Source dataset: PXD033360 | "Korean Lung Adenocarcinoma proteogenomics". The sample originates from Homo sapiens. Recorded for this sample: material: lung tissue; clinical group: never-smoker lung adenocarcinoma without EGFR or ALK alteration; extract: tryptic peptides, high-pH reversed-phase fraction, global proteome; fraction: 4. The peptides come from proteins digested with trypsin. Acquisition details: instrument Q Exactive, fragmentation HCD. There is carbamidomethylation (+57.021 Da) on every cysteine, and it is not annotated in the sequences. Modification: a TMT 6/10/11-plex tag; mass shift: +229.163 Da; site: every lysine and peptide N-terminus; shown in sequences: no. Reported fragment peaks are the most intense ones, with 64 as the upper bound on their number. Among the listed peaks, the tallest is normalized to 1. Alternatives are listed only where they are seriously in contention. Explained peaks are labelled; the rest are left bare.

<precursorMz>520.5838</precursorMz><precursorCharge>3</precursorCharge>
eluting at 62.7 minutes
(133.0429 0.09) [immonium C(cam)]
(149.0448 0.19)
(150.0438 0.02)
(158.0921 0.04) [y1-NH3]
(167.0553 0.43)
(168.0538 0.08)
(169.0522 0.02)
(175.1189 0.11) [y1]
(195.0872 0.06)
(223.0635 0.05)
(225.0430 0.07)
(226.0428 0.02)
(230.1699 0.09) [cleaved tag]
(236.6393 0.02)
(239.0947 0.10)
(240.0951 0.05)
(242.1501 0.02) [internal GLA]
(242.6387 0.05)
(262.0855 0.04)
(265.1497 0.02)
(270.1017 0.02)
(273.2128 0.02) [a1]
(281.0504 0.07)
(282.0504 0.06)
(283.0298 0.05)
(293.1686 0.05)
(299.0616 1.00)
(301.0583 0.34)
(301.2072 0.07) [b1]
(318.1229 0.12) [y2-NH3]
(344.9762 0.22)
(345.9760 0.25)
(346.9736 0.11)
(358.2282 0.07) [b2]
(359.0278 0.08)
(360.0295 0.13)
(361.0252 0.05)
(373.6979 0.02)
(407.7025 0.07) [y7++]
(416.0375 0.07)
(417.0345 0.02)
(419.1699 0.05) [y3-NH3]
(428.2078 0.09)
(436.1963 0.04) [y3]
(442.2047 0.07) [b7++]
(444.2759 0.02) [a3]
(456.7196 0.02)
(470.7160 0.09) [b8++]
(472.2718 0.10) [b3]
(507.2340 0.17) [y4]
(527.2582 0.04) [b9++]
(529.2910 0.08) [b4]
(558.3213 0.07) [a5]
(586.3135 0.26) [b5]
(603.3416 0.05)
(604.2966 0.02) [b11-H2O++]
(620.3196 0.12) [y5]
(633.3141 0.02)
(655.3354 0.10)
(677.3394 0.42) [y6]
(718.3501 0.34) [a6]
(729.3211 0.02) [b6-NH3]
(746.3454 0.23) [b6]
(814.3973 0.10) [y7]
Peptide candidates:
#1 AGNGGCHGLATCR (prob. 0.99)
Theoretical neutral mass: 1558.7296 Da
Explained intensity: 42%
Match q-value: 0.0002
Measured neutral mass: 1558.730 Da